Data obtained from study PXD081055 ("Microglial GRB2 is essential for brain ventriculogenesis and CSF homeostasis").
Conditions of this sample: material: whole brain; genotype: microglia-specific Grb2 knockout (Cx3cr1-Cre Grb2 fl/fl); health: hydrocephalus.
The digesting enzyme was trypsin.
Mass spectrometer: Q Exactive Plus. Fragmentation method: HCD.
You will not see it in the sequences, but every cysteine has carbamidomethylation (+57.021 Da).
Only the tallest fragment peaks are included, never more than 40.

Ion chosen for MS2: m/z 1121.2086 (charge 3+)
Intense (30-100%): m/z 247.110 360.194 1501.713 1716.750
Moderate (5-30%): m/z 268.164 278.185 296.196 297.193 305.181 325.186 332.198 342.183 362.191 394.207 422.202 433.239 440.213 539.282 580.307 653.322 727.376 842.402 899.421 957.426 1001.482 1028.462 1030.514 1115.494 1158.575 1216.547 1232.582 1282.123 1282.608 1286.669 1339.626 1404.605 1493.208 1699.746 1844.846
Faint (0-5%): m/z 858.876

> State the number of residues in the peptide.
It has 31 residues.

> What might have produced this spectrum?
M[+15.9949]VIPGGIDVNTYLQKPSQGMTSADDFFQGTK
ID confidence: very high, 99%

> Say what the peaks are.
- b2, 247.110
- IPG internal, 268.164
- b3-CH4SO, 296.196
- y3, 305.181
- IPGG internal, 325.186
- a3, 332.198
- b3-H2O, 342.183
- b3, 360.194
- y4, 433.239
- PGGID internal, 440.213
- PGGIDV internal, 539.282
- y5, 580.307
- y6, 727.376
- y7, 842.402
- y16^2+, 858.876
- y8, 957.426
- y28^3+, 1001.482
- y9, 1028.462
- y10, 1115.494
- b22-H2O^2+, 1158.575
- y11, 1216.547
- y22^2+, 1232.582
- y24^2+, 1339.626
- y13, 1404.605
- y28-NH3^2+, 1493.208
- y28^2+, 1501.713
- y16, 1716.750
- y17, 1844.846